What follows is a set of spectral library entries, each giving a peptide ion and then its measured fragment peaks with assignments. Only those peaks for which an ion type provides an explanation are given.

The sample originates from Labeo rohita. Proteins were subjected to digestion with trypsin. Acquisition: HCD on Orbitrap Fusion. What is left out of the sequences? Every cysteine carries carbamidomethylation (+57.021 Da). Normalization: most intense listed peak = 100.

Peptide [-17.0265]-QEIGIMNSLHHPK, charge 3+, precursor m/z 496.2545
101.070(11.6) [immonium Q] 102.054(21.9) [immonium E] 104.052(17.8) [immonium M] 110.070(46.7) [immonium H]
129.101(100.0) [y1-H2O+] 130.085(23.1) [y1-NH3+] 147.111(31.3) [y1+] 213.085(12.8) [a2+]
226.154(11.2) [y2-H2O+] 241.079(16.8) [b2+] 244.164(62.3) [y2+] 326.168(20.5) [a3+]
354.162(15.6) [b3+] 359.698(11.5) [y6++] 381.222(19.7) [y3+] 411.185(14.5) [b4+]
416.724(16.5) [y7++] 482.243(36.8) [y8++] 482.742(39.6) [y8++ M+1] 567.295(68.3) [y10++]
631.369(17.8) [y5+] 718.395(17.1) [y6+] 832.438(36.1) [y7+] 963.479(21.5) [y8+]
P(correct): 99%

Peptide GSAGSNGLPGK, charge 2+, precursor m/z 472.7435
101.070(3.1) [int(AG-CO)] 117.065(8.1) [a2+] 127.049(4.7) [b2-H2O+] 129.064(5.7) [int(AG)]
129.101(21.7) [y1-H2O+] 130.085(12.3) [y1-NH3+] 145.059(11.1) [b2+] 147.111(25.5) [y1+]
186.122(4.8) [y2-H2O+] 198.085(13.6) [b3-H2O+] 204.132(12.3) [y2+] 283.173(7.7) [y3-H2O+]
301.184(100.0) [y3+] 464.224(3.6) [precursor-NH3++] 585.330(5.4) [y6+] 672.364(5.3) [y7+]
729.384(17.6) [y8+]
P(correct): 99%

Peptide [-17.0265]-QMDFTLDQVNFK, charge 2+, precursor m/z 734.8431
120.080(100.0) [immonium F] 129.101(15.1) [y1-H2O+] 130.085(9.2) [y1-NH3+] 147.112(16.0) [y1+]
187.143(13.6) [int(TL-CO)] 201.122(11.1) [int(LD-CO)] 214.118(5.2) [int(VN)] 215.136(11.6) [int(TL)]
221.128(6.1) [int(FT-CO)] 228.133(8.6) [int(QV)] 229.117(4.9) [int(LD)] 231.109(7.7) [int(FT-H2O)]
235.106(19.2) [int(DF-CO)] 243.078(10.1) [b2+] 244.091(11.8) [int(DQ)] 249.123(8.1) [int(FT)]
263.100(7.0) [int(DF)] 277.154(7.6) [y2-NH3+] 294.179(19.4) [y2+] 357.174(6.3) [int(LDQ)]
358.104(33.7) [b3+] 391.197(6.0) [y3-NH3+] 408.221(31.7) [y3+] 507.289(18.0) [y4+]
588.208(30.5) [b5-H2O+] 606.217(22.6) [b5+] 618.325(9.0) [y5-NH3+] 635.349(16.1) [y5+]
701.289(9.6) [b6-H2O+] 750.375(60.2) [y6+] 863.453(42.7) [y7+] 964.501(38.6) [y8+]
P(correct): 99%

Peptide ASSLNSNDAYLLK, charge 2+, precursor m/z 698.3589
129.101(58.9) [y1-H2O+] 130.085(36.9) [y1-NH3+] 131.080(15.4) [a2+] 136.075(43.2) [immonium Y]
147.112(100.0) [y1+] 159.075(13.9) [b2+] 228.096(58.0) [b3-H2O+] 260.195(32.4) [y2+]
373.278(25.6) [y3+] 923.475(45.4) [y8+] 1020.482(21.3) [y9-NH3+] 1037.514(67.8) [y9+]
P(correct): 99%